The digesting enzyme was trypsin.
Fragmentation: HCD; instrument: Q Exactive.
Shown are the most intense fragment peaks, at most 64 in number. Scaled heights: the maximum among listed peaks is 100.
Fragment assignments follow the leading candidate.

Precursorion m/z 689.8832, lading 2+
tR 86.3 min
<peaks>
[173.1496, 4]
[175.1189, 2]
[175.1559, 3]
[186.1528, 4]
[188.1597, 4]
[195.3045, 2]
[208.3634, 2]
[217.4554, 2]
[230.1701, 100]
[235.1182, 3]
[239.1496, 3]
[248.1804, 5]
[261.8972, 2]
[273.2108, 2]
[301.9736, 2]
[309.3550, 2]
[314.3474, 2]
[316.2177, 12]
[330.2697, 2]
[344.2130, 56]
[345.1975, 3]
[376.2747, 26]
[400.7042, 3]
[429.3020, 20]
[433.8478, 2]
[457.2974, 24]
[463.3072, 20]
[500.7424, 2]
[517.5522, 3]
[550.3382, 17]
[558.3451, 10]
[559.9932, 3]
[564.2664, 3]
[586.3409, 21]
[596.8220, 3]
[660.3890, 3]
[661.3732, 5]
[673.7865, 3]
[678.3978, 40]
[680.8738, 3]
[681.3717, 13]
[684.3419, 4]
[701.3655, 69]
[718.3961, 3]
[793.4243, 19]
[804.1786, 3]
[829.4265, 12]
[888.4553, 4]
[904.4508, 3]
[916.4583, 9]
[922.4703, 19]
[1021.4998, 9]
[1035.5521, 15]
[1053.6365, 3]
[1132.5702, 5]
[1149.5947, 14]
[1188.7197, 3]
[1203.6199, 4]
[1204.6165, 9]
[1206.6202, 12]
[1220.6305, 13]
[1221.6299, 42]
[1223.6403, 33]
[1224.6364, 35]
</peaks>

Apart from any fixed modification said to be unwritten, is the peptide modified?
Yes, this peptide has a TMT 6/10/11-plex tag on the N-terminus and a TMT 6/10/11-plex tag on K8.

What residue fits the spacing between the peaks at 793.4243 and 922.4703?
Gap: 129.0460 | Match: glutamate (E) | Residue mass: 129.0426

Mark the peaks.
230.1701 whole tag
316.2177 a(1)
344.2130 b(1)
376.2747 y(1)
429.3020 a(2)
457.2974 b(2)
463.3072 y(2)
550.3382 y(3)
558.3451 a(3)
586.3409 b(3)
660.3890 y(4)-18
661.3732 y(4)-17
678.3978 y(4)
680.8738 precursor-18^2+
681.3717 precursor-17^2+
684.3419 b(4)-17
701.3655 b(4)
793.4243 y(5)
829.4265 b(5)
904.4508 y(6)-18
916.4583 b(6)
922.4703 y(6)
1035.5521 y(7)

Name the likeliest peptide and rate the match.
(+229.16)-NLEDQSSK(+229.16) [0.99]

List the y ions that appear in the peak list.
y1, y2, y3, y4, y5, y6 and y7.

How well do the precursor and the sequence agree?
Error +0.9 ppm vs. calculated m/z 689.8826.

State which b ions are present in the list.
b1, b2, b3, b4, b5 and b6.